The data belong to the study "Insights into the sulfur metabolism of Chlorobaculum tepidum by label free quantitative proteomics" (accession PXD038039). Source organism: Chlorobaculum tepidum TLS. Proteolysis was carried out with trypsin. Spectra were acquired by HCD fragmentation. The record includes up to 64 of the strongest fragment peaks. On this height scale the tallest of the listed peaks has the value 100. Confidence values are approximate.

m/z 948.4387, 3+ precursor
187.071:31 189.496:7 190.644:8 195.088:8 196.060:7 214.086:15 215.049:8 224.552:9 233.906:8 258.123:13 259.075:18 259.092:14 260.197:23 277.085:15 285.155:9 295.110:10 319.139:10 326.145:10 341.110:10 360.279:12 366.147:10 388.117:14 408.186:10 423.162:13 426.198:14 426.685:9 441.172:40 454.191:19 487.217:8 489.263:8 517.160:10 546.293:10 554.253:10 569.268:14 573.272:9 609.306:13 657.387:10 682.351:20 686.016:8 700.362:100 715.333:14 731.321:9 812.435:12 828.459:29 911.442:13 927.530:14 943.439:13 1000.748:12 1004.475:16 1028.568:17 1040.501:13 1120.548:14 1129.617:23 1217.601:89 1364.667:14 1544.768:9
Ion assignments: 260.20 [y2]; 489.26 [y4]; 546.29 [y5]; 700.36 [y7]; 828.46 [y8]; 927.53 [y9]; 1028.57 [y10]; 1129.62 [y11]; 911.44 [y16 2+]; 1004.48 [y17 2+]; 187.07 [b2]; 682.35 [y7-H2O]; 454.19 [b5-NH3]; 285.16 [int(IGN)]; 319.14 [int(GNF)]; 326.15 [int(PGGN)]; 366.15 [int(FM(ox)A)]; 441.17 [int(PGGND)]; 554.25 [int(PGGNDI)]
Best hit: GEIGNFM(ox)AWYDYNHTTVKPGGNDIK
Assignment confidence: 0.90
Molecular formula: C127H183N33O40S
Calculated mass: 2842.3021 Da
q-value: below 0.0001
Observed mass: 2842.294 Da
Order not shown by the fragments: G1-E2, I3-A8, Y10-H14, P19-G20, N22-D23, I24-K25